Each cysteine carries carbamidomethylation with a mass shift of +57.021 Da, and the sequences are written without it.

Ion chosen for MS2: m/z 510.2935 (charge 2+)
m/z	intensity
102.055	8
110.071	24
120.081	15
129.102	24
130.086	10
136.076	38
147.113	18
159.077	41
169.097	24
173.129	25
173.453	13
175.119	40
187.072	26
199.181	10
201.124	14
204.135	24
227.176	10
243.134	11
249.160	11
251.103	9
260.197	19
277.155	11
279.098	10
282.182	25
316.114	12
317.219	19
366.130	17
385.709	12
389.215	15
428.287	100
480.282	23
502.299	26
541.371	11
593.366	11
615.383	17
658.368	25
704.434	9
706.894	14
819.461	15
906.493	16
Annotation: y1 +K (147.11) | y2 +L (260.20) | y4 +PA (428.29) | y5 +L (541.37) | y6 +Y (704.43) | y7 +D (819.46) | y8 +S (906.49) | b2 +LS (201.12) | y1-18 (129.10) | y1-17 (130.09) | a2 (173.13) | int LPA (282.18) | int SDY (366.13) | imm Y (136.08)
Candidate peptides:
  LSDYLPALK (0.99)
Modified residues: none
Precursor error: +2.5 ppm
Explained intensity: 42%
Bond coverage: 7 of 8
Protein: Succinylglutamate desuccinylase/aspartoacylase family protein (HMPREF0397_1613, D5REH8)
Position in protein: 47-55
Neutral mass: 1018.572 Da
Order taken from the database: P6-A7
Probably co-isolated: DAELIYLGK, charge 2, m/z 511.28; its peaks: b2 (187.07) | y2 (204.14) | b3 (316.11) | y3 (317.22) | y4 (480.28) | y5 (593.37)

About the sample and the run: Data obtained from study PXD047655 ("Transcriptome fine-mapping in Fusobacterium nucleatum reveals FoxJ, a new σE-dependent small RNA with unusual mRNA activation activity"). The biological source of the sample is Fusobacterium nucleatum subsp. nucleatum ATCC 23726. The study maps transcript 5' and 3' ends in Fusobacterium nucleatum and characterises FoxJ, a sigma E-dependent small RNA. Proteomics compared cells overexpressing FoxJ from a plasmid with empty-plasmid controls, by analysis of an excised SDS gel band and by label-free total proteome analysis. Digest: trypsin. The measurements used Orbitrap Fusion as the mass spectrometer and HCD for fragmentation.